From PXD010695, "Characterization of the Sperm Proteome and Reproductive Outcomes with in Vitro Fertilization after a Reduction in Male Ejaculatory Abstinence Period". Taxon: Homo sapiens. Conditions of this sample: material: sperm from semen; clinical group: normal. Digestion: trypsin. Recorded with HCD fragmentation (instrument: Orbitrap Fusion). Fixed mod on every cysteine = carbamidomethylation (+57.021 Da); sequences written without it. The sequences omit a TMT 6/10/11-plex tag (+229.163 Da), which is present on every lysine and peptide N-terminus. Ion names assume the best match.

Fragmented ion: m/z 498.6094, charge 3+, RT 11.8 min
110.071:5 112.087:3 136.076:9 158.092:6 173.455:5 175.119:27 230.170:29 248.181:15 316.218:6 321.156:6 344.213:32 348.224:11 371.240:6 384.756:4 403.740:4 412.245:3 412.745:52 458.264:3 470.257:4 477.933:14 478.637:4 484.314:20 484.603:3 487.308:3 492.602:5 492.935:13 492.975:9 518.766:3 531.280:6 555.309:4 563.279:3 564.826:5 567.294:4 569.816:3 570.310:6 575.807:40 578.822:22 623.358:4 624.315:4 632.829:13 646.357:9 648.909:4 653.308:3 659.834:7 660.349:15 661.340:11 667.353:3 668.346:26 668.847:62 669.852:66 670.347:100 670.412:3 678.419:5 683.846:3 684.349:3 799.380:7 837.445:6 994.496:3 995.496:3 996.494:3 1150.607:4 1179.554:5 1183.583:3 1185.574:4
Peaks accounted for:
y1 +R: 175.119
y3++ +KY: 348.224
y4++ +E: 412.745
y5++ +D: 470.257
y7 +PN: 1150.607
y7++: 575.807
b1 +N: 344.213
b3 +PN: 555.309
b5 +DE: 799.380
b6++ +K: 578.822
b7++ +Y: 660.349
y1-NH3: 158.092
y2-NH3: 321.156
y3-NH3: 678.419
y4-H2O++: 403.740
y6-NH3++: 518.766
y7-NH3++: 567.294
b4-NH3: 653.308
b6-H2O++: 569.816
b6-NH3++: 570.310
a1: 316.218
precursor-H2O+++: 492.602
precursor-NH3+++: 492.935
internal-EK: 487.308
imm. R-NH3: 112.087
imm. Y: 136.076
cleaved tag: 230.170
Best match: NPNDEKYR 99%
Explained intensity: 42%
From protein: Peptide-N(4)-(N-acetyl-beta-glucosaminyl)asparagine amidase (NGLY1, Q96IV0)
Protein positions: 45-52
Precursor neutral mass: 1492.806 Da